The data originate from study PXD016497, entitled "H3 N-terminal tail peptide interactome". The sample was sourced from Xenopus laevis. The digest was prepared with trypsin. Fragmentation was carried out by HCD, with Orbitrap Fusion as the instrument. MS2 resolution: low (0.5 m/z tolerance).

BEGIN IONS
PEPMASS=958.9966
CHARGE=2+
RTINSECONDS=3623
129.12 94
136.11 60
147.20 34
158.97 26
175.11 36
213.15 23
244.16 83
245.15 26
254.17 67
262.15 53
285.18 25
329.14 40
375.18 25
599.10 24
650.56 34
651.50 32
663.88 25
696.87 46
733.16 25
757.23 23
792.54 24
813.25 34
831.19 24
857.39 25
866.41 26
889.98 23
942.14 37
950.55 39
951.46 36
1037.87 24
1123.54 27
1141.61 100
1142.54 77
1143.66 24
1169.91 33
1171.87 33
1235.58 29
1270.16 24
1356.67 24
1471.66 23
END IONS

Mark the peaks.
175.11 y1 +R
329.14 y3 +PG
1141.61 y10
1356.67 y12 +NT
1471.66 y13 +D
262.15 b2 +FN
375.18 b3 +I
1123.54 y10-H2O
244.16 b2-H2O
1142.54 y10 iso1

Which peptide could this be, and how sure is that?
FNIADNTPPTLEFKPGR
Confidence: 99%

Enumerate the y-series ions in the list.
y1, y3, y10, y12 and y13.

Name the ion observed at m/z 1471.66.
You are looking at y13 at m/z 1471.66, which corresponds to the last 13 residues (DNTPPTLEFKPGR), charge 1+.